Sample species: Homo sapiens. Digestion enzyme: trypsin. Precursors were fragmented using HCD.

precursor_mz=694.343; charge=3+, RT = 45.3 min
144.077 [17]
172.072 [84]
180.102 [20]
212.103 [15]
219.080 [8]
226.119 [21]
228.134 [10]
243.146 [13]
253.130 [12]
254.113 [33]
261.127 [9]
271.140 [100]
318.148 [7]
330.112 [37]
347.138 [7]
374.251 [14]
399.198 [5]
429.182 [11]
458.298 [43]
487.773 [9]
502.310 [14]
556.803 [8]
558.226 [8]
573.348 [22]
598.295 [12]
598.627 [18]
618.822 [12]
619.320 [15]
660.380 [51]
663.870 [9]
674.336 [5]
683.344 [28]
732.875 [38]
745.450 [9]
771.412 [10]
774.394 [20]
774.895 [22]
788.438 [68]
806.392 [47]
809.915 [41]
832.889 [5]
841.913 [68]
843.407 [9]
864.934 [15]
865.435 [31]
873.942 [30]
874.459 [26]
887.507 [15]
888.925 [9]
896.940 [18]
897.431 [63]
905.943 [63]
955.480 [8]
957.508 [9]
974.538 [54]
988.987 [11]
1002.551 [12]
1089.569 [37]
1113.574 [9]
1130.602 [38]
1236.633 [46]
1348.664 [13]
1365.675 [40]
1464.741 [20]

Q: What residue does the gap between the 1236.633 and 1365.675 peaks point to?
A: The gap equals 129.042 and corresponds to glutamate (E), which has a residue mass of 129.043.

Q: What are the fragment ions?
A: y3 +RAK 374.25, y4 +Q 502.31, y5 +A 573.35, y6 +S 660.38, y7 +Q 788.44, y8 +V 887.51, y9 +S 974.54, y9²⁺ 487.77, y10 +D 1089.57, y11 +F 1236.63, y11²⁺ 618.82, y12 +E 1365.68, y12²⁺ 683.34, y13 +V 1464.74, y13²⁺ 732.88, y14²⁺ +M[+15.9949] 806.39, y15²⁺ +A 841.91, y16²⁺ +Q 905.94, y17²⁺ +V 955.48, b2 +NG 172.07, b3 +V 271.14, b4 +Q 399.20, y7-NH3 771.41, y9-NH3 957.51, y12-H2O²⁺ 674.34, y14-CH4SO²⁺ 774.39, y15-CH4SO²⁺ 809.92, y16-CH4SO²⁺ 873.94, y16-H2O²⁺ 896.94, y16-NH3²⁺ 897.43, b3-H2O 253.13, b3-NH3 254.11, a2 144.08, a3 243.15, internal-AM[+15.9949] 219.08, internal-VQ 228.13, internal-AM[+15.9949]V 318.15, internal-QAM[+15.9949] 347.14, y11²⁺ iso1 619.32, y14-CH4SO²⁺ iso1 774.90

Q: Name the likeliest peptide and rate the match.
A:
1) NGVQAM[+15.9949]VEFDSVQSAQRAK: 0.99

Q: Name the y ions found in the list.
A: y3, y4, y5, y6, y7, y8, y9, y10, y11, y12, y13, y14, y15, y16 and y17.

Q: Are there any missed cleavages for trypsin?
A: Yes: after R17 (1 in all).

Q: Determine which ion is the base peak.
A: m/z: 271.140 | Ion: b3 | Description: the first 3 residues (NGV), charge 1+

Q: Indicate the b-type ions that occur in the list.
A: b2, b3 and b4.